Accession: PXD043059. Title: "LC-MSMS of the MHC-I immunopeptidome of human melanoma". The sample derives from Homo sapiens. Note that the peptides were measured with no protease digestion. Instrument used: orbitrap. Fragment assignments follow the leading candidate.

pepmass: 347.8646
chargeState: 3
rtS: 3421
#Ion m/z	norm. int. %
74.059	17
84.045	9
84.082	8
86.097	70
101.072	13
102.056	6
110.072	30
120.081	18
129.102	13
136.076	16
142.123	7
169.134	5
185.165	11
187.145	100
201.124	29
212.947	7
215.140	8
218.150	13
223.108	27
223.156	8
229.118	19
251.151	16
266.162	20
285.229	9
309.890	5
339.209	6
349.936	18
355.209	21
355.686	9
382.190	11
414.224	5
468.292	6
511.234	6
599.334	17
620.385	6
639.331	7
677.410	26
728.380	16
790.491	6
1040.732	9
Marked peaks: a1 74.059; imm(E-H2O) 84.045; imm(K-NH3) 84.082; imm(L/I) 86.097; imm(E) 102.056; imm(H) 110.072; a2 187.145; y2-NH3 201.124; b2 215.140; y2 218.150; internal-LH-CO 223.156; internal-VE 229.118; internal-LH 251.151; internal-HK 266.162; y3 355.209; y6-H2O(2+) 355.686; internal-MLH 382.190; y7(2+) 414.224; y4 468.292; internal-EMLH 511.234; y5 599.334; y6 728.380
Putative peptide: TIVEMLHKA (almost certain)
PTMs: none; Error: +3.0 ppm; Intensity explained: 68%; Bond coverage: 6 of 8; Protein match: Mitotic checkpoint serine/threonine-protein kinase BUB1 beta (BUB1B, O60566); Neutral mass: 1040.572 Da; Order taken from the database: T1-I2, K8-A9